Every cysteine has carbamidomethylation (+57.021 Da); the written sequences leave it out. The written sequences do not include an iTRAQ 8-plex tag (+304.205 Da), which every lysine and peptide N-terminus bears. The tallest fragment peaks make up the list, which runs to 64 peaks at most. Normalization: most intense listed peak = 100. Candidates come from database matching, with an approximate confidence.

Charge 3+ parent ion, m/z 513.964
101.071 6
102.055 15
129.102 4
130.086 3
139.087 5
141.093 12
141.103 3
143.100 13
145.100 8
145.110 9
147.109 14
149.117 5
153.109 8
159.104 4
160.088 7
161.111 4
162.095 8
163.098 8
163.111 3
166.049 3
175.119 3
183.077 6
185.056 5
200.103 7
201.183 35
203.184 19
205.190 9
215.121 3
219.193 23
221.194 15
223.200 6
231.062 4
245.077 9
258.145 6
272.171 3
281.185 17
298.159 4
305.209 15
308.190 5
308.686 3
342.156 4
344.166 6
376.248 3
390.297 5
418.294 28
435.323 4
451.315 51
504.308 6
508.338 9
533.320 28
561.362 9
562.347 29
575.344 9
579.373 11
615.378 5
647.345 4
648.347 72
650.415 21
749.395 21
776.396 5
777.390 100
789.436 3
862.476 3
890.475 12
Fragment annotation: 451.315 y1 +K; 579.373 y2 +Q; 650.415 y3 +A; 418.294 b1 +L; 533.320 b2 +D; 648.347 b3 +D; 777.390 b4 +E; 890.475 b5 +I; 561.362 y2-H2O; 562.347 y2-NH3; 390.297 a1; 749.395 a4; 862.476 a5; 200.103 int. AQ; 231.062 int. DD; 245.077 int. DE; 101.071 immonium Q; 102.055 immonium E; 305.209 cleaved tag
Possible sequences:
1) LDDEIAQK | 99%
Modified residues: only the fixed ones
Calculated mass: 1538.8765 Da
Share of listed intensity explained: 57%
Cleavages seen: 7 of 7
Protein match: Myosin-11 (MYH11, P35749)
Residues: 1099-1106

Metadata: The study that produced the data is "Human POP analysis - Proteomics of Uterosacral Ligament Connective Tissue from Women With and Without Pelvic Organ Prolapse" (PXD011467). Organism(s): Homo sapiens. For digestion, trypsin was used. Acquired on Q Exactive.